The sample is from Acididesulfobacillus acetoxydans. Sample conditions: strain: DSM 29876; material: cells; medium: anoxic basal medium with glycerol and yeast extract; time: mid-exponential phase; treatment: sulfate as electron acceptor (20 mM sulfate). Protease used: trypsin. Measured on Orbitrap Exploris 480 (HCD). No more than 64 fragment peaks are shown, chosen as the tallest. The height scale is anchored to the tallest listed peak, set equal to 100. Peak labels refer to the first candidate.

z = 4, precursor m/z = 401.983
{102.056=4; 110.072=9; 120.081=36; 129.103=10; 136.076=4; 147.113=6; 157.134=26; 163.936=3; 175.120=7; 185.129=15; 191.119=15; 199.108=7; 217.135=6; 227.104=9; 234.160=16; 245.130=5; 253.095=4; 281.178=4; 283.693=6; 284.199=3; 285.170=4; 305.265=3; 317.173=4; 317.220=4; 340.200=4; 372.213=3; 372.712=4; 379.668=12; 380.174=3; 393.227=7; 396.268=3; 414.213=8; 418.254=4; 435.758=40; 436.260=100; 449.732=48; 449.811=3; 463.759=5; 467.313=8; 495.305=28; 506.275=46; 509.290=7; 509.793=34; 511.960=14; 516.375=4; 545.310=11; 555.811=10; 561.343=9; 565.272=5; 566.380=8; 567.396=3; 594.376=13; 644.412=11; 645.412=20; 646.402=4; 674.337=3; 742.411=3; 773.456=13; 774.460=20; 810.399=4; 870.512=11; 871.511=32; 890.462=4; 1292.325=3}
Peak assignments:
- imm F, 120.081
- imm Y, 136.076
- y1, 175.120
- internal-VLA, 284.199
- b3, 285.170
- y3, 393.227
- y6++, 414.213
- y7++, 449.732
- a5, 467.313
- b5, 495.305
- y8++, 506.275
- y13+++, 511.960
- y9++, 555.811
- a6, 566.380
- b6, 594.376
- y6-NH3, 810.399
Ranked matches:
- AGRPLVLAYRDFAR (confident)
Mods: none
Bonds covered: 8 of 13
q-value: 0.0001
Protein's organism: Acididesulfobacillus acetoxydans
Residues whose order the peaks leave open: G2-R3, P4-L5, Y9-D11, F12-A13